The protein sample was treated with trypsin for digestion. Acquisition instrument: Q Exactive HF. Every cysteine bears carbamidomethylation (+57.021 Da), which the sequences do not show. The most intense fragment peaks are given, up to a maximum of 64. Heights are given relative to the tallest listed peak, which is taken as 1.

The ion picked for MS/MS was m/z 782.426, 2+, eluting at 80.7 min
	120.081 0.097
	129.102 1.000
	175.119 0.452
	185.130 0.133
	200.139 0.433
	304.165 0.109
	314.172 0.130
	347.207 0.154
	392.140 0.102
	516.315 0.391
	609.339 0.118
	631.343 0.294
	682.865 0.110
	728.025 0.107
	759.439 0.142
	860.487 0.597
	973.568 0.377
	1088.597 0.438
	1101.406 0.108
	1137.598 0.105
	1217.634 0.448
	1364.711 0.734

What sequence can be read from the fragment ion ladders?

The precursor, m/z 782.426 with charge state 2+, has neutral mass 1562.837 Da.

y fragments, read from the C-terminus, starting with one water and one proton (19.018):
y1 175.119: +156.101 = R
y(n) 516.315: +341.196 = residues not identified by this step
y(n) 631.343: +115.028 = D
y(n) 759.439: +128.096 = K
y(n) 860.487: +101.048 = T
y(n) 973.568: +113.081 = L/I
y(n) 1088.597: +115.029 = D
y(n) 1217.634: +129.037 = E
y(n) 1364.711: +147.077 = F
Subtract the last y ion from the whole peptide (MH+): 199.13 = perhaps A + K (order unknown)

Series: b; read from: N-terminus; start: a proton (1.007):
b2 200.139: +199.132 = perhaps A + K (order unknown)
b3 347.207: +147.068 = F

Partial sequence: (199.132 Da)FEDLTKD(341.196 Da)R. L stands for leucine or isoleucine, which have the same mass.

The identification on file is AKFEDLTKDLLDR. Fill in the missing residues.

AK accounts for the 199.132 gap (calc. 199.132).
LLD accounts for the 341.196 gap (calc. 341.195).
The peptide's calculated mass is 1562.830 Da.

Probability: 99%
What each peak is:
| m/z | ion |
|---|---|
| 175.119 | y1 |
| 516.315 | y4 |
| 631.343 | y5 |
| 759.439 | y6 |
| 860.487 | y7 |
| 973.568 | y8 |
| 1088.597 | y9 |
| 1217.634 | y10 |
| 1364.711 | y11 |
| 682.865 | y11^2+ |
| 200.139 | b2 |
| 347.207 | b3 |
| 120.081 | imm F |